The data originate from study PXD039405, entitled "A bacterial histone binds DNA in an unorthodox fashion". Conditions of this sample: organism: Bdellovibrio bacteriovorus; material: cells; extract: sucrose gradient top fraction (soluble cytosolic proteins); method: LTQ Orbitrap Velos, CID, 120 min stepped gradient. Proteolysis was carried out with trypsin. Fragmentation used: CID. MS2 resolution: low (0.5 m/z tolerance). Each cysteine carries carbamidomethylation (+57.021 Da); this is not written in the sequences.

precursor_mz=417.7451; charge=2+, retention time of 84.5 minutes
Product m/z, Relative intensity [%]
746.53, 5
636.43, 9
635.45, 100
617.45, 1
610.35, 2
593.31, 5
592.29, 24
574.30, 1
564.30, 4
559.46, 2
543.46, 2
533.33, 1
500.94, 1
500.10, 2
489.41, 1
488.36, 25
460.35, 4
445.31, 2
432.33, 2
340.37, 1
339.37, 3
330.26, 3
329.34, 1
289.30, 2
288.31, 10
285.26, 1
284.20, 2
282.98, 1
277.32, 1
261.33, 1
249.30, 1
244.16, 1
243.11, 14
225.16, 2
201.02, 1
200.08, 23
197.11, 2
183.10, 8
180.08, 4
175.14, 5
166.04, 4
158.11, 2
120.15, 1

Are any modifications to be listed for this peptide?
No, there is none to report.

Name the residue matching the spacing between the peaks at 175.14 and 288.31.
Gap 113.17: leucine or isoleucine (L/I), residue mass 113.08.

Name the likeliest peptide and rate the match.
AQFLSLR
Assignment confidence: 99%
Alternatives: none

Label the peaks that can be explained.
y5 = 635.45, y4 = 488.36, b2 = 200.08, y2 = 288.31, y5 13C = 636.43, b2-NH3 = 183.10, y1 = 175.14, y6-NH3 = 746.53, b4 = 460.35, b3-NH3 = 330.26, y4 13C = 489.41

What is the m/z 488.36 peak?
The peak at m/z 488.36 comes from y4, that is, the last 4 residues (LSLR), charge 1+.

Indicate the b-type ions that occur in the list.
b2 and b4.